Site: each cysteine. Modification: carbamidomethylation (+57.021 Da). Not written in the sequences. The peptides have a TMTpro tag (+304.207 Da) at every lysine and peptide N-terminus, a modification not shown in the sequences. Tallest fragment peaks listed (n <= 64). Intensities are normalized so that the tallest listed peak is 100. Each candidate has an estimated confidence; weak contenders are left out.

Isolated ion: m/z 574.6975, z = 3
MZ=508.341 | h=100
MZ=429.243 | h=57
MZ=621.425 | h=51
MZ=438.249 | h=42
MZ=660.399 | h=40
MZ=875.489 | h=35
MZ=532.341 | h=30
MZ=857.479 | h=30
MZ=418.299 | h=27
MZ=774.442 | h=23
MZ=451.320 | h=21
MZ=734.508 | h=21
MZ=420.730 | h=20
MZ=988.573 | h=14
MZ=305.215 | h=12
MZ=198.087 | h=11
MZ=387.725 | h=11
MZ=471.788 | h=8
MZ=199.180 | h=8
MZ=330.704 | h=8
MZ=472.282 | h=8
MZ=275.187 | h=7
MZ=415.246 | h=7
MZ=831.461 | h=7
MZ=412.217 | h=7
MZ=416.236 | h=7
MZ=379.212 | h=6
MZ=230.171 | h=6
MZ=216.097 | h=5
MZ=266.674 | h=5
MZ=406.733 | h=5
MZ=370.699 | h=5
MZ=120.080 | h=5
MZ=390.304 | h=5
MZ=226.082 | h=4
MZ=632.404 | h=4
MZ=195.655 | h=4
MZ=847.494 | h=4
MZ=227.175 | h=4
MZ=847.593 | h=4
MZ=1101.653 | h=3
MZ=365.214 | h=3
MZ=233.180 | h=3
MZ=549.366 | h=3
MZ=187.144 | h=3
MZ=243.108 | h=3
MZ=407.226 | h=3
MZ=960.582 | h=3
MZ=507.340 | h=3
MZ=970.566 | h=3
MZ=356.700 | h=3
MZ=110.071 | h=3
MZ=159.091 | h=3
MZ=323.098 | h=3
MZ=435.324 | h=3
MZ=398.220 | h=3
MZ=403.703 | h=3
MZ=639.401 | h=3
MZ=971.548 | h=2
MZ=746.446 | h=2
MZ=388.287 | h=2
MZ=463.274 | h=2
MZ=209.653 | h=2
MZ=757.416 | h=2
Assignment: LNQNTLLLGK (secure, 99%)
Molecular formula: C65[13C]14H138N16[15N]4O21; Error: +0.6 ppm; Share of listed intensity explained: 63%; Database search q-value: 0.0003; From protein: Alpha/beta-tubulin-N-acetyltransferase 9 (NAT9, Q9BTE0); Organism: Homo sapiens; Measured neutral mass: 1721.071 Da; Order not fixed by the main ion series: none
Peaks accounted for:
| m/z | ion |
|---|---|
| 198.087 | int. NT-H2O |
| 199.180 | int. LL-CO |
| 216.097 | int. NT |
| 227.175 | int. LL |
| 243.108 | int. NQ |
| 305.215 | cleaved tag |
| 390.304 | a(1)+ |
| 418.299 | b(1)+ |
| 451.320 | y(1)+ |
| 508.341 | y(2)+ |
| 532.341 | b(2)+ |
| 621.425 | y(3)+ |
| 632.404 | a(3)+ |
| 660.399 | b(3)+ |
| 734.508 | y(4)+ |
| 746.446 | a(4)+ |
| 757.416 | b(4)-NH3+ |
| 774.442 | b(4)+ |
| 847.494 | a(5)+ |
| 847.593 | y(5)+ |
| 857.479 | b(5)-H2O+ |
| 875.489 | b(5)+ |
| 960.582 | a(6)+ |
| 970.566 | b(6)-H2O+ |
| 971.548 | b(6)-NH3+ |
| 988.573 | b(6)+ |
| 1101.653 | b(7)+ |

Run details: The biological material was derived from Homo sapiens. Recorded for this sample: material: cells. The proteins underwent trypsin digestion. Fragmentation technique: HCD.